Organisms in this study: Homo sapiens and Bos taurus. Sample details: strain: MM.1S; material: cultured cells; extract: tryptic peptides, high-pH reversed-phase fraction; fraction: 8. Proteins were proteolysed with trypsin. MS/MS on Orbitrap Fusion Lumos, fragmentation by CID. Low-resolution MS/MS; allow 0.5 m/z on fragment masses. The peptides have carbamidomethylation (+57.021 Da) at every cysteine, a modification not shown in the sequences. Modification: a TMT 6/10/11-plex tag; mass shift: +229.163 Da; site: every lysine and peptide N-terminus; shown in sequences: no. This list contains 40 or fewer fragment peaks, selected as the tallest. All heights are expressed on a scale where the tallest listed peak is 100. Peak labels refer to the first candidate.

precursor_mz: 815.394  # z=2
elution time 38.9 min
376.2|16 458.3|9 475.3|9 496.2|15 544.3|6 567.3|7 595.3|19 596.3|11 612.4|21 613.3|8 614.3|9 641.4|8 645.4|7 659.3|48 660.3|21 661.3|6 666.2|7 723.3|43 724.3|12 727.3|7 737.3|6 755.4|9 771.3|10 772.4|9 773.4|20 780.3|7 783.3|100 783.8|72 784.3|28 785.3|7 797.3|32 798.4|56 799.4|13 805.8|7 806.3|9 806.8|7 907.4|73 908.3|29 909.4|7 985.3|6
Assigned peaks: y4 at 458.3 | y5 +H at 595.3 | y6 +A at 666.2 | b5 or y7 at 723.3 | y9 or b7 at 907.4 | precursor-18(2+) at 806.3
Leading candidate: SGSM[+15.9949]DPSGAHPSVR - strong, 90%
Theoretical neutral mass: 1628.7780 Da
Intensity explained: 20%
Backbone bonds with an ion: 3 of 13